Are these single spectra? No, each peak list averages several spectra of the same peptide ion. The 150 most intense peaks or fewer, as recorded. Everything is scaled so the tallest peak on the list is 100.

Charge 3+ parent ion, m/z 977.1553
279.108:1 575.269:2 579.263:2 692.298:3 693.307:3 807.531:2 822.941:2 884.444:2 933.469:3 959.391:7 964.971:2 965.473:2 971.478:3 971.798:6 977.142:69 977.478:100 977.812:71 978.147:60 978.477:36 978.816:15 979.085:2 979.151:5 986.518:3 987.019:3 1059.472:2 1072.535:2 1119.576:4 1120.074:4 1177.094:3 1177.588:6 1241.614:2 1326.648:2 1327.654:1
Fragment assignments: 575.269 = y7+, 959.391 = y11+, 964.971 = y20++, 1119.576 = y23++, 884.444 = y27+++, 933.469 = y28+++, 279.108 = b2+, 692.298 = b6+, 1072.535 = b10+, 971.478 = precursor-NH3+++, 977.142 = precursor+++, 965.473 = y20++ isotope, 971.798 = precursor-NH3+++ isotope, 977.478 = precursor+++ isotope, 977.812 = precursor+++ 2nd isotope, 978.147 = precursor+++ 3rd isotope, 1120.074 = y23++ isotope
Assignment: MFGLENPLVAALHHLLDVPDGDAGAGGDK (confidence 0.60); alternatively something else (confidence 0.40)

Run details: Origin (species): Zea mays. Method used for fragmentation: CID.